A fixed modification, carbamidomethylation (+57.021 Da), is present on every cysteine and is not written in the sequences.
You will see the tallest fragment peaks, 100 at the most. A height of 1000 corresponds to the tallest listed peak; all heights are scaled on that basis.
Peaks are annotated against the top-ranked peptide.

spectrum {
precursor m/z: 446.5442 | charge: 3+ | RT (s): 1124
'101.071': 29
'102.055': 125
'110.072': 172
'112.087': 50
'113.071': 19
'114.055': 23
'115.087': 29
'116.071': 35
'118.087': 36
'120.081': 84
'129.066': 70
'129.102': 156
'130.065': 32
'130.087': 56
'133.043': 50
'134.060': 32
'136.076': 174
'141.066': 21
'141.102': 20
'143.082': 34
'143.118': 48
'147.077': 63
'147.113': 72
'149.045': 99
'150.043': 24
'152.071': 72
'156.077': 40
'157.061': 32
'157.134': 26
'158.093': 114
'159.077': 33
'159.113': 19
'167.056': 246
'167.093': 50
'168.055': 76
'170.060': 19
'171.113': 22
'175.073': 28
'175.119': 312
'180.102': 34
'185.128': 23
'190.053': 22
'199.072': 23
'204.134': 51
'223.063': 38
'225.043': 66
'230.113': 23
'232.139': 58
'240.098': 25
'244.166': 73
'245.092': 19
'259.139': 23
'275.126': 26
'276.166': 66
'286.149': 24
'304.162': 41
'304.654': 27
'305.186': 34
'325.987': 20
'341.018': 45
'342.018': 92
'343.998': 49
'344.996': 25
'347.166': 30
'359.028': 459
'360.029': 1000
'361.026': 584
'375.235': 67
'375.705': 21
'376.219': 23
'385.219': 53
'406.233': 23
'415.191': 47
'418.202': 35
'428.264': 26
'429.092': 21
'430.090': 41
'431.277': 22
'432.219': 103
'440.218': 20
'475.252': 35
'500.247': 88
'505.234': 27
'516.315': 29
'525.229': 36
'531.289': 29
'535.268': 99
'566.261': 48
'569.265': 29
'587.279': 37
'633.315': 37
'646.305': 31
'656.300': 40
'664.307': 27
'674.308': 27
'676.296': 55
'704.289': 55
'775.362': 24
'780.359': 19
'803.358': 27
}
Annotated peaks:
102.055,imm. E
112.087,imm. R-NH3
133.043,imm. C(cam)
158.093,y1-NH3
175.119,y1
259.139,y2-NH3
276.166,y2
375.235,y3
385.219,b3
500.247,b4
535.268,y4
569.265,b5-H2O
587.279,b5
656.300,b6-H2O
664.307,y5
674.308,b6
775.362,a7
803.358,b7
Likeliest peptide: RLDDSSECVTR
Reliability: 0.90
Chemical formula: C51H88N18O22S
Theoretical neutral mass: 1336.6041 Da
Mass error: +5.0 ppm
Matched intensity: 18%
Residues the ladder does not order: R1-D3

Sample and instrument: The sample under study is from Arabidopsis thaliana. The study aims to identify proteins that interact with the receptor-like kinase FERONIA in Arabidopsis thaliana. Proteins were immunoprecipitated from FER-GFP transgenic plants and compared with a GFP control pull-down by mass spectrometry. Digestion of the proteins employed trypsin. MS instrument: Q Exactive HF-X | fragmentation: HCD.